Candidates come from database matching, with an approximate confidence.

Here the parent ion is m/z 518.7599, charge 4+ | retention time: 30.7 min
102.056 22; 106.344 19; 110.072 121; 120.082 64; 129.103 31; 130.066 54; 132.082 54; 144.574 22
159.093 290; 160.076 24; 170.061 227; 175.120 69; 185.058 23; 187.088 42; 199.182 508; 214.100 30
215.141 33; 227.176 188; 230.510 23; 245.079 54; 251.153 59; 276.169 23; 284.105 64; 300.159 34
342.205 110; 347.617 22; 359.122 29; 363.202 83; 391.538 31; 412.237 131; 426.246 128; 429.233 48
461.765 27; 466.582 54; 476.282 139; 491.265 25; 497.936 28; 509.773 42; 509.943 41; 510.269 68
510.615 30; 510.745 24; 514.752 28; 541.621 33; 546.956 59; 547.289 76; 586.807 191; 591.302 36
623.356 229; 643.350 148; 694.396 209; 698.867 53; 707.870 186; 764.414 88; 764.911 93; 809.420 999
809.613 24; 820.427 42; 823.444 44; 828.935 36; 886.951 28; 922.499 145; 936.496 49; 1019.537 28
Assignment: WNDELELHPDTIFMRR
Estimated probability: 0.99
Mods: none
Share of listed intensity explained: 30%
Backbone bonds with an ion: 8 of 15
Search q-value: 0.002
Protein: Phosphoenolpyruvate synthase (C3Y92_12885, A0A4P6HLI7)
Residues: 441-456
Neutral mass: 2071.010 Da
Peak annotations: 159.093 [imm W] | 586.807 [y9++] | 707.870 [y11++] | 643.350 [y10++] | 412.237 [y6++] | 110.072 [imm H] | 764.911 [y12++ iso1] | 764.414 [y12++] | 175.120 [y1] | 120.082 [imm F] | 284.105 [b2-NH3] | 698.867 [y11-H2O++] | 429.233 [y10+++] | 820.427 [y13-NH3++] | 509.943 [y12+++] | 828.935 [y13++] | 591.302 [y14+++] | 391.538 [y9+++] | 359.122 [int. NDE] | 102.056 [imm E]

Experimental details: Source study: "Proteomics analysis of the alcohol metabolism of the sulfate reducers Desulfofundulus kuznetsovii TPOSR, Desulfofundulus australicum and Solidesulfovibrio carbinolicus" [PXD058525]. Sample details: material: cells; genotype: wild type; treatment: electron donor: ethanol; dose: 20 mM; medium: sulfate basal medium with cobalt and vitamin B12; time: mid-exponential phase. Proteins were digested with trypsin. These are HCD spectra acquired on Orbitrap Exploris 480.